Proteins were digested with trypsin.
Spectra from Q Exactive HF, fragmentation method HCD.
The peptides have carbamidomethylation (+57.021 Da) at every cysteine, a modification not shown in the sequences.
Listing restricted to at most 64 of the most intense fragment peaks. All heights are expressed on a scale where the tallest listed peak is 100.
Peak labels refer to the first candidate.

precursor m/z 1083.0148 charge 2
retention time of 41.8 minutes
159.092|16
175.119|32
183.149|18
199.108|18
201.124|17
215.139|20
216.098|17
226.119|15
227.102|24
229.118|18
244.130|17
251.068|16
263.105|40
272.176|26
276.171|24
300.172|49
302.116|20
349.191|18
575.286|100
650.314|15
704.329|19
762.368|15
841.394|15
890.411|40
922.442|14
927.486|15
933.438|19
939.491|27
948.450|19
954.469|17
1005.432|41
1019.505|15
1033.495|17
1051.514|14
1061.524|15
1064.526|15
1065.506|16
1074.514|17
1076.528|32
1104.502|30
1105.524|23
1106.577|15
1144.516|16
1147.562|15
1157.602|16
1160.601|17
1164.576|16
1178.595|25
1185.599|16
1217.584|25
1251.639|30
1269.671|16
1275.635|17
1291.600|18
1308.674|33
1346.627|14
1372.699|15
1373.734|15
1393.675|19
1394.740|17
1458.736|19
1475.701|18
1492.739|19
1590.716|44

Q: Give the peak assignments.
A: y3 +MAK at 349.191, y5 +PE at 575.286, y6 +E at 704.329, y7 +W at 890.411, y8 +D at 1005.432, y9 +V at 1104.502, y10 +L at 1217.584, y11 +E at 1346.627, y13 +DE at 1590.716, y15^2 +FK at 933.438, b2 +LW at 300.172, b7 at 948.450, b8 +L at 1061.524, b9 +V at 1160.601, b10 +D at 1275.635, y2-17 at 201.124, a2 at 272.176, precursor-17^2 at 1074.514, imm. W at 159.092

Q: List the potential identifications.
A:
- LWFKDEELVDWEPEMAK (99%)

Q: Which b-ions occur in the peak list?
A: b2, b7, b8, b9 and b10.

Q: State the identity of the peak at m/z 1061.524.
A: You are looking at b8 at m/z 1061.524, which corresponds to the first 8 residues (LWFKDEEL), charge 1+.

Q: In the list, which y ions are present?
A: y3, y5, y6, y7, y8, y9, y10, y11, y13 and y15.

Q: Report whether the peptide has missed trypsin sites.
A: Yes: after K4 (1 in all).